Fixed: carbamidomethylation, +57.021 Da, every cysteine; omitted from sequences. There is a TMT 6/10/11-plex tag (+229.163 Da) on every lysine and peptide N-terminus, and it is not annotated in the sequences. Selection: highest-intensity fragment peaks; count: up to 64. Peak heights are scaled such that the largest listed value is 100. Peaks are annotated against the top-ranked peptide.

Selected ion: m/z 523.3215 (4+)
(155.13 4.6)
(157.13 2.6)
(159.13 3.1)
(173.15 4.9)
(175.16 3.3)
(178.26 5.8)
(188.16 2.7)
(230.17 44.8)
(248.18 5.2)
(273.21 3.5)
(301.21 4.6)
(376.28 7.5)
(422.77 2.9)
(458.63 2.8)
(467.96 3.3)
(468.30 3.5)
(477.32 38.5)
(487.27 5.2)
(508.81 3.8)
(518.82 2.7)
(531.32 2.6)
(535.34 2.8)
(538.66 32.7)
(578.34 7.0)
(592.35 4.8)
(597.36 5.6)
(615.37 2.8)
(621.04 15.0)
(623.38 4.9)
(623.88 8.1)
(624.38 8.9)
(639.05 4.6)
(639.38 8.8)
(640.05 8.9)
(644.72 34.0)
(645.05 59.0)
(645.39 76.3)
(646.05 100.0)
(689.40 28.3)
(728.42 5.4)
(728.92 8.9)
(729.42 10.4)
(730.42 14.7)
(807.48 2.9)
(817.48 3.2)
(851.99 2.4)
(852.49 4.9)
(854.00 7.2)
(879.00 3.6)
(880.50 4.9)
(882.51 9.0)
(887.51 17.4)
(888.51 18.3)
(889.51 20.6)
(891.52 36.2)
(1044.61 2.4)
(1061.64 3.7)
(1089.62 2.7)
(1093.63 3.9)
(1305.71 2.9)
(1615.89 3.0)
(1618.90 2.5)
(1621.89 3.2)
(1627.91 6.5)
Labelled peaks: intact tag (230.17), y2 (477.32), b9^3+ (538.66), y4 (689.40), y7^2+ isotope (624.38), y7^2+ (623.88), y1 (376.28), y10^3+ (597.36), b3 (487.27), y3 (592.35), b1 (301.21), b7^3+ isotope (468.30), a1 (273.21), b7^3+ (467.96), b4^2+ (422.77), b9^2+ (807.48), y8^3+ (535.34), y7-NH3^2+ (615.37), precursor-H2O^4+ (518.82), b6 (1044.61)
Leading candidate: AGEKAEKPDTK (confident)
Modified residues: only the fixed ones | Monoisotopic mass: 2089.2554 Da | Precursor error: +0.7 ppm | Order not shown by the fragments: G2-E3, A5-E6

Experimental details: The sample originates from Cricetulus griseus. Sample conditions: tmt channels: CHO-K1-IgG cells, CHL-YN-IgG cells, lung tissue (triplicates); fraction: 12. The digesting enzyme was trypsin. Fragmentation: HCD; instrument: Orbitrap Fusion Lumos.